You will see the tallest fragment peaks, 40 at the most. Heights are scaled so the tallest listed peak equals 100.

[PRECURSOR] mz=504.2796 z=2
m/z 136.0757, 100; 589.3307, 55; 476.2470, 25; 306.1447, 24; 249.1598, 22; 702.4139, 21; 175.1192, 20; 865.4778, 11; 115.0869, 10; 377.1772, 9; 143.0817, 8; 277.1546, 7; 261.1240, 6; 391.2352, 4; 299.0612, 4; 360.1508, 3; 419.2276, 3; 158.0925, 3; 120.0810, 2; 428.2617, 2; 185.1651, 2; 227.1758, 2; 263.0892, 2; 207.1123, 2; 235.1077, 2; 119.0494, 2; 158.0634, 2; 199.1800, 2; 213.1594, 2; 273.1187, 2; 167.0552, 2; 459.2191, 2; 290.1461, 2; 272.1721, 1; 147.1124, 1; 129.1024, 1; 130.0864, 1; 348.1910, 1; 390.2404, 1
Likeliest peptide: AAYILVSDR [confident]
PTMs: none
Molecular formula: C45H74N12O14
Calculated mass: 1006.5447 Da
Precursor mass error: -0.1 ppm
Bond coverage: 7 of 8
From protein: Lactate utilization protein C (lutC, O32259)
Protein positions: 232-240
Species: Bacillus subtilis
Measured neutral mass: 1006.545 Da
Fragment annotation:
m/z 136.0757, 100 (imm Y); 589.3307, 55 (y5); 476.2470, 25 (y4); 306.1447, 24 (b3); 249.1598, 22 (internal YI-28); 702.4139, 21 (y6); 175.1192, 20 (y1); 865.4778, 11 (y7); 115.0869, 10 (a2); 377.1772, 9 (y3); 143.0817, 8 (b2); 277.1546, 7 (internal YI); 261.1240, 6 (?); 391.2352, 4 (a4); 299.0612, 4 (?); 360.1508, 3 (y3-17); 419.2276, 3 (b4); 158.0925, 3 (y1-17); 120.0810, 2 (?); 428.2617, 2 (?); 185.1651, 2 (internal LV-28); 227.1758, 2 (internal IL); 263.0892, 2 (?); 207.1123, 2 (internal AY-28); 235.1077, 2 (internal AY); 119.0494, 2 (?); 158.0634, 2 (?); 199.1800, 2 (internal IL-28); 213.1594, 2 (internal LV); 273.1187, 2 (y2-17); 167.0552, 2 (?); 459.2191, 2 (y4-17); 290.1461, 2 (y2); 272.1721, 1 (?); 147.1124, 1 (?); 129.1024, 1 (?); 130.0864, 1 (?); 348.1910, 1 (internal AYI); 390.2404, 1 (internal YIL)

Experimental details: The sample was prepared from Bacillus subtilis subsp. subtilis str. 168. The sample: strain: 168. Digestion of the proteins employed trypsin. Recorded on Q Exactive.